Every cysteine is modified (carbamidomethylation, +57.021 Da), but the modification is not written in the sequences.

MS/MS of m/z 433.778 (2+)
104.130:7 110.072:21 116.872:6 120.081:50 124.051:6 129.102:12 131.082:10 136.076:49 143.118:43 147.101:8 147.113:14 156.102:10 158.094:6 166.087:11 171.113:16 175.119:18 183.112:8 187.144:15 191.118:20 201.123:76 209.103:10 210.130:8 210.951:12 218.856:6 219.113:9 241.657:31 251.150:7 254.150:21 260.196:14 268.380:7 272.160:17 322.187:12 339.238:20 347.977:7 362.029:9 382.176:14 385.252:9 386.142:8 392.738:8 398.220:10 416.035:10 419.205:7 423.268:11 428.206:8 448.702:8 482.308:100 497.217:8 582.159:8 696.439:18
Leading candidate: GLTLPPLR [very likely]
Mods: none
Molecular formula: C40H71N11O10
Share of listed intensity explained: 33%
Bond coverage: 4 of 7
Residues the ladder does not order: G1-L2, P5-L7
Matched peaks:
104.130 7 unknown
110.072 21 unknown
116.872 6 unknown
120.081 50 unknown
124.051 6 unknown
129.102 12 unknown
131.082 10 unknown
136.076 49 unknown
143.118 43 a2
147.101 8 unknown
147.113 14 unknown
156.102 10 unknown
158.094 6 y1-NH3
166.087 11 unknown
171.113 16 b2
175.119 18 y1
183.112 8 unknown
187.144 15 unknown
191.118 20 unknown
201.123 76 unknown
209.103 10 unknown
210.130 8 unknown
210.951 12 unknown
218.856 6 unknown
219.113 9 unknown
241.657 31 y4^2
251.150 7 unknown
254.150 21 b3-H2O
260.196 14 unknown
268.380 7 unknown
272.160 17 b3
322.187 12 unknown
339.238 20 unknown
347.977 7 unknown
362.029 9 unknown
382.176 14 unknown
385.252 9 unknown
386.142 8 unknown
392.738 8 unknown
398.220 10 unknown
416.035 10 unknown
419.205 7 unknown
423.268 11 unknown
428.206 8 unknown
448.702 8 unknown
482.308 100 y4
497.217 8 unknown
582.159 8 unknown
696.439 18 y6

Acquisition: Species of origin: Chlamydomonas reinhardtii. Recorded for this sample: strain: 21gr (CC-1690, mt+); genotype: wild type; material: cilia. Digestion: trypsin. MS2 spectra: HCD, acquired on Q Exactive HF.